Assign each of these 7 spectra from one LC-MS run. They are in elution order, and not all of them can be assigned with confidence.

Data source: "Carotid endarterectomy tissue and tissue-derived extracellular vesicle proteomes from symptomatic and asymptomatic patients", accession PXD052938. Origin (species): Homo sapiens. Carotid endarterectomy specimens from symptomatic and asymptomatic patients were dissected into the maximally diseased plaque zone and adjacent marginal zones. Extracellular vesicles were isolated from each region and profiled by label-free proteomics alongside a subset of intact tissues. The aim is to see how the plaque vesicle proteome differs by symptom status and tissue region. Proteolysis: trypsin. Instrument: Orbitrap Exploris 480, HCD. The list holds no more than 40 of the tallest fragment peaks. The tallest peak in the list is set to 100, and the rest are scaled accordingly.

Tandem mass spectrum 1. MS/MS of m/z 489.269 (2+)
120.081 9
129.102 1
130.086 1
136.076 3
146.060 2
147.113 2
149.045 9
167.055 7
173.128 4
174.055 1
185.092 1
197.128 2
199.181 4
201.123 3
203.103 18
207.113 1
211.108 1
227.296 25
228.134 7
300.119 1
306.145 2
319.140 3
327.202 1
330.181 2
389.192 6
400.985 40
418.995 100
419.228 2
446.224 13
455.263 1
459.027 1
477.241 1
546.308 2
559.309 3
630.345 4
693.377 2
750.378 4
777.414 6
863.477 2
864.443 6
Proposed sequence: ISFAIPSDK
Certainty: 99%
Lower-ranked matches: -
Assigned peaks: y1 +K 147.11, y4 +PSD 446.22, y5 +I 559.31, y6 +A 630.35, y7 +F 777.41, y8 +S 864.44, b2 +IS 201.12, b4 +FA 419.23, y1-H2O 129.10, y1-NH3 130.09, b3-H2O 330.18, a2 173.13, immonium F 120.08

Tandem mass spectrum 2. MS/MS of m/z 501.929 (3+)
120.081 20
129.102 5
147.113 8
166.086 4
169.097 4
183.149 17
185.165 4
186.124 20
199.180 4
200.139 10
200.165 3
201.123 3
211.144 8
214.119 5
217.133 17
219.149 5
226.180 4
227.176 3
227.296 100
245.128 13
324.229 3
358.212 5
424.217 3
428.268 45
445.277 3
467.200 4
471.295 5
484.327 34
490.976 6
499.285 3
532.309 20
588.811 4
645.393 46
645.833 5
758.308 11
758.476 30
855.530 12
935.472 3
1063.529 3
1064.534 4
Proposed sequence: NVNIQNFHISW[+3.9949]K
Certainty: 40%
Lower-ranked matches: -
Assigned peaks: y1 +K 147.11, y2^2 +W[+3.9949] 169.10, y3 +S 424.22, y7 935.47, y8 +Q 1063.53, y9^2 +I 588.81, y10^2 +N 645.83, b2 +NV 214.12, y1-H2O 129.10, a2 186.12, immonium F 120.08, y8 13C 1064.53

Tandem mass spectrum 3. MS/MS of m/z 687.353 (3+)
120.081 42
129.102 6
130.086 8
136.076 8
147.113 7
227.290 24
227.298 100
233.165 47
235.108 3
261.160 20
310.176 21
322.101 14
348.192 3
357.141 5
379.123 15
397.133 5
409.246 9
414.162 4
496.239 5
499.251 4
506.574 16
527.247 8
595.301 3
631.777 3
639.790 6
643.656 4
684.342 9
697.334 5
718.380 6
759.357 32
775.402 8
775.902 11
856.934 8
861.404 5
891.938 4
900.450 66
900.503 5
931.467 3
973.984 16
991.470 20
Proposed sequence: LFSYNTQGRDNELLVYK
Certainty: 99%
Lower-ranked matches: -
Assigned peaks: y1 +K 147.11, y2 +Y 310.18, y3 +V 409.25, y12^2 718.38, y13^2 +N 775.40, y14^2 +Y 856.93, y15^2 +S 900.45, y16^2 +F 973.98, b2 +LF 261.16, b3 +S 348.19, y1-H2O 129.10, y1-NH3 130.09, y15-NH3^2 891.94, a2 233.17, int. FS 235.11, immonium F 120.08, immonium Y 136.08, y13^2 13C 775.90

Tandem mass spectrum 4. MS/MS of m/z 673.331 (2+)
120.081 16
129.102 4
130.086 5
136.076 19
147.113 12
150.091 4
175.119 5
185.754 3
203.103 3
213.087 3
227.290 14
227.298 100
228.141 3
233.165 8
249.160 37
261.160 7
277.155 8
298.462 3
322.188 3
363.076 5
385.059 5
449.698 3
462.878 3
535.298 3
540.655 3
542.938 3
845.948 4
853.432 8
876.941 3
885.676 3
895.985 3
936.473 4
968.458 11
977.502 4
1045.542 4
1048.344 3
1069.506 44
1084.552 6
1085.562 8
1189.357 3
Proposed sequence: YITDW[+3.9949]QNVFR
Certainty: 90%
Lower-ranked matches: -
Assigned peaks: y1 +R 175.12, y2 +F 322.19, y4 +NV 535.30, y6 +W[+3.9949]Q 853.43, y7 +D 968.46, y8 +T 1069.51, b2 +YI 277.16, a2 249.16, immonium F 120.08, immonium Y 136.08

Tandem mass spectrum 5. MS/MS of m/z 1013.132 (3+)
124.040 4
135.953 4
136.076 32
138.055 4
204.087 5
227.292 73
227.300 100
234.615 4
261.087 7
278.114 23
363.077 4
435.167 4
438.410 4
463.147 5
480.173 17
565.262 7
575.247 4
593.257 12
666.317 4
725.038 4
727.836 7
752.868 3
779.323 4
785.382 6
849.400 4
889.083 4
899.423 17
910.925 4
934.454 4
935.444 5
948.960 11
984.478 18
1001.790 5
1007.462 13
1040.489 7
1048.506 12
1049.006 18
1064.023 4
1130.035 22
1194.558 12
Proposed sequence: YNSDLGEYQAVTELGRPDAEYW[+3.9949]NSQK
Certainty: 35%
Lower-ranked matches: -
Assigned peaks: y5 666.32, y12^2 727.84, y15^2 +TEL 899.42, y16^2 +V 948.96, y17^2 +A 984.48, y18^2 +Q 1048.51, y19^2 +Y 1130.04, y20^2 +E 1194.56, b2 +YN 278.11, b4 +SD 480.17, b5 +L 593.26, b7 +GE 779.32, b19^2 1040.49, b2-NH3 261.09, b4-NH3 463.15, b5-H2O 575.25, a5 565.26, precursor-NH3^3 1007.46, immonium Y 136.08, y18^2 13C 1049.01

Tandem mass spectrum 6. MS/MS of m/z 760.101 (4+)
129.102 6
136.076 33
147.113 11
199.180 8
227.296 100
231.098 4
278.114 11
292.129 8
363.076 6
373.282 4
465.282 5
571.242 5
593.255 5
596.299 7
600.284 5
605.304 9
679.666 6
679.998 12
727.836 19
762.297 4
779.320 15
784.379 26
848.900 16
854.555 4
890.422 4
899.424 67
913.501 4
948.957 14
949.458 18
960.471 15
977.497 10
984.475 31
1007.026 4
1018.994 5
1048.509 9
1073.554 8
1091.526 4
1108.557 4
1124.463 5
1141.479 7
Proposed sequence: YNSDLGEYQAVTELGRPDAEYW[+3.9949]NSQK
Certainty: 35%
Lower-ranked matches: -
Assigned peaks: y1 +K 147.11, y12^2 727.84, y13^2 +L 784.38, y14^2 +E 848.90, y15^2 +T 899.42, y16^2 +V 948.96, y17^2 +A 984.48, y18^2 +Q 1048.51, b2 +YN 278.11, b5 +SDL 593.26, b7 +GE 779.32, b10 +YQA 1141.48, y1-H2O 129.10, b7-NH3 762.30, b10-NH3 1124.46, int. TE 231.10, int. YQ 292.13, immonium Y 136.08, y16^2 13C 949.46

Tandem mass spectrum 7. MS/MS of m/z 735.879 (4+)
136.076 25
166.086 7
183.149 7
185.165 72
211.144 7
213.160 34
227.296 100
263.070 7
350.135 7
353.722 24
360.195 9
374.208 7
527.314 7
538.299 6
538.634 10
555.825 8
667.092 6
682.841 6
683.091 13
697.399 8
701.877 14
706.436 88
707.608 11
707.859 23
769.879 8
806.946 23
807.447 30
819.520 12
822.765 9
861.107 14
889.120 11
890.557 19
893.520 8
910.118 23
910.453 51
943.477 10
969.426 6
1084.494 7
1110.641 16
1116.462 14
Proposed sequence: IVM[+15.9949]DSGDGVTHTVPIYEGYALPHAILR
Certainty: 90%
Lower-ranked matches: -
Assigned peaks: y6 706.44, y6^2 353.72, y7 +L 819.52, y8 +A 890.56, y9^2 +Y 527.31, y10 +G 1110.64, y10^2 555.83, y12^2 +YE 701.88, y14^2 +PI 806.95, y14^3 538.30, y23^3 822.77, y24^3 +D 861.11, y25^3 +M[+15.9949] 910.12, y25^4 682.84, y26^4 +V 707.61, b2 +IV 213.16, b3 +M[+15.9949] 360.20, b15^2 769.88, a2 185.17, int. PI-CO 183.15, int. PI 211.14, int. M[+15.9949]D 263.07, int. YEG 350.14, int. PIY 374.21, immonium Y 136.08, y14^3 13C 538.63, y25^4 13C 683.09, y26^4 13C 707.86, y14^2 13C 807.45, y25^3 13C 910.45